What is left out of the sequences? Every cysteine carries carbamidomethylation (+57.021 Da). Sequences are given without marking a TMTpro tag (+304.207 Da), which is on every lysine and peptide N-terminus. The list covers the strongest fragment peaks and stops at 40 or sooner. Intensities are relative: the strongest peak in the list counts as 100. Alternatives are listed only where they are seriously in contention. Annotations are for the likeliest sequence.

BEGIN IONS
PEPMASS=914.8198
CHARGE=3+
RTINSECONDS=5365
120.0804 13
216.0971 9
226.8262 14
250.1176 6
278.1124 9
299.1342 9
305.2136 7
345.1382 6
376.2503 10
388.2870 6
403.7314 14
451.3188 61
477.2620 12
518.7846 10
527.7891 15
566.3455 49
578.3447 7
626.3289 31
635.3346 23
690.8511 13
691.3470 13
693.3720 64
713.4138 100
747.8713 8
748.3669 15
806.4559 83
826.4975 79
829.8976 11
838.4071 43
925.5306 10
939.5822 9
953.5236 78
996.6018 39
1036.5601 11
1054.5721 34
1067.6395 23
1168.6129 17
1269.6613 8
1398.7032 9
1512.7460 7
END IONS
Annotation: 451.3188 (y1 +K); 566.3455 (y2 +D); 713.4138 (y3 +F); 826.4975 (y4 +I); 939.5822 (y5 +I); 996.6018 (y6 +G); 1067.6395 (y7 +A); 376.2503 (b1 +A); 578.3447 (b3 +TT); 693.3720 (b4 +D); 806.4559 (b5 +L); 953.5236 (b6 +F); 1054.5721 (b7 +T); 1168.6129 (b8 +N); 1269.6613 (b9 +T); 1398.7032 (b10 +E); 1512.7460 (b11 +N); 1036.5601 (b7-H2O); 925.5306 (a6); 216.0971 (internal-TN); 250.1176 (internal-NY-CO); 278.1124 (internal-NY); 345.1382 (internal-NTE); 120.0804 (F immonium); 305.2136 (whole tag)
Leading candidate: ATTDLFTNTENYAGIIFDK (99%)
PTMs: only the fixed ones | Calculated monoisotopic mass: 2741.4409 Da | Precursor mass error: -1.2 ppm | Intensity explained: 76% | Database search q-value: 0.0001 | Source protein: Dipeptidyl anminopeptidase (Bd2519, Q6MK90) | Position in protein: 174-192 | Taxon: Bdellovibrio bacteriovorus | Precursor neutral mass: 2741.438 Da

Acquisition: Sampled organism(s): Bdellovibrio bacteriovorus HD100. The sample: strain: HD100 and K-12 MG1655; material: cell pellet; genotype: wild type; medium: Ca/HEPES buffer. Proteins were subjected to digestion with trypsin. MS/MS acquired on Orbitrap Fusion Lumos.